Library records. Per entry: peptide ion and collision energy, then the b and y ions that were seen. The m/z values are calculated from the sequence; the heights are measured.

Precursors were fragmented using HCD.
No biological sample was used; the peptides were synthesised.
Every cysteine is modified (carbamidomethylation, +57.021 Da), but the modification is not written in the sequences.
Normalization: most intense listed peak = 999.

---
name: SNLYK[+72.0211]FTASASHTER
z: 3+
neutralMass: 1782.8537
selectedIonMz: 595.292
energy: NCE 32
MZ: [175.119, 202.082, 315.166, 350.672, 405.209, 429.707, 478.230, 480.231, 542.268, 542.769, 553.765, 578.288, 629.300, 653.823, 678.346, 735.355, 787.369, 858.406, 926.462, 959.454, 997.499, 1106.522]
intensity: [999, 673, 409, 58, 120, 11, 68, 359, 152, 55, 58, 247, 196, 80, 36, 122, 129, 265, 20, 369, 10, 135]
label: ["y1", "b2", "b3", "y6²⁺", "y3", "y8²⁺", "b4", "y9²⁺", "y4", "b9²⁺", "y10²⁺", "b10²⁺", "y5", "y11²⁺", "b5", "y12²⁺", "y7", "y8", "b7", "y9", "b8", "y10"]

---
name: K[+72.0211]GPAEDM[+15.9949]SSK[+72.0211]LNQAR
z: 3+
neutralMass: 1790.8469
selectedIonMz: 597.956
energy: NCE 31
MZ: [175.119, 246.156, 258.145, 355.198, 374.215, 401.233, 409.173, 426.235, 444.749, 488.258, 488.265, 496.205, 555.277, 601.342, 652.806, 670.304, 719.336, 801.458, 809.375, 817.340, 888.490, 975.522, 991.404, 1122.557, 1191.520]
intensity: [680, 144, 221, 21, 150, 205, 106, 153, 85, 999, 999, 15, 289, 675, 48, 531, 40, 365, 867, 116, 305, 94, 12, 17, 63]
label: ["y1", "y2", "b2", "b3", "y3", "y6²⁺", "b7²⁺", "b4", "y7²⁺", "y4", "y8²⁺", "b9²⁺", "b5", "y5", "b11²⁺", "b6", "y12²⁺", "y6", "b14²⁺", "b7", "y7", "y8", "b9", "y9", "b10"]

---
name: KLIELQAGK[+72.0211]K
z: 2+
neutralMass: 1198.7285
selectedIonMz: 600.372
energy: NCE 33
MZ: [147.113, 242.186, 347.229, 355.270, 404.250, 475.287, 597.397, 603.346, 716.430, 845.473, 958.557, 1071.641]
intensity: [333, 291, 154, 103, 280, 785, 68, 194, 441, 450, 999, 518]
label: ["y1", "b2", "y2", "b3", "y3", "y4", "b5", "y5", "y6", "y7", "y8", "y9"]

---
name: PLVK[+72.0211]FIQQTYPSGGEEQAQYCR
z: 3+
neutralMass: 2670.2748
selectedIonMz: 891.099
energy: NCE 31
MZ: [175.119, 211.144, 255.668, 310.213, 385.744, 449.773, 510.329, 513.803, 564.327, 645.858, 657.397, 694.385, 770.481, 794.922, 825.367, 898.540, 1026.598, 1087.542, 1127.646, 1140.474, 1197.495, 1231.076, 1290.709]
intensity: [587, 415, 11, 316, 203, 174, 787, 76, 286, 18, 910, 32, 999, 4, 15, 350, 172, 11, 150, 112, 229, 10, 51]
label: ["y1", "b2", "b4²⁺", "b3", "b6²⁺", "b7²⁺", "b4", "b8²⁺", "b9²⁺", "b10²⁺", "b5", "b11²⁺", "b6", "b14²⁺", "y6", "b7", "b8", "b19²⁺", "b9", "y9", "y10", "y20²⁺", "b10"]

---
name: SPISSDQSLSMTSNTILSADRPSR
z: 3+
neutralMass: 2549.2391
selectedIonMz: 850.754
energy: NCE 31
MZ: [175.119, 185.092, 262.151, 298.176, 359.204, 385.208, 515.305, 587.267, 615.333, 658.849, 709.373, 715.326, 774.894, 788.401, 802.358, 818.410, 874.952, 915.442, 918.468, 1002.474, 1040.010, 1083.526, 1127.042, 1183.584, 1229.660]
intensity: [282, 433, 49, 208, 229, 74, 175, 165, 14, 89, 178, 82, 91, 27, 134, 253, 36, 8, 118, 65, 180, 350, 999, 217, 47]
label: ["y1", "b2", "y2", "b3", "y3", "b4", "y4", "b6", "y11²⁺", "y12²⁺", "y13²⁺", "b7", "y14²⁺", "y7", "b8", "y15²⁺", "y16²⁺", "b9", "y17²⁺", "b10", "y19²⁺", "y20²⁺", "y21²⁺", "y22²⁺", "y11"]

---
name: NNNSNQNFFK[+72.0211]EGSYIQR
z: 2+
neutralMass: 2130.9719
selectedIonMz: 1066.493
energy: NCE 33
MZ: [175.119, 229.093, 303.178, 416.262, 666.357, 723.378, 852.421, 1052.537, 1199.605, 1346.674, 1460.717, 1588.775]
intensity: [999, 122, 73, 82, 63, 296, 218, 250, 272, 263, 161, 70]
label: ["y1", "b2", "y2", "y3", "y5", "y6", "y7", "y8", "y9", "y10", "y11", "y12"]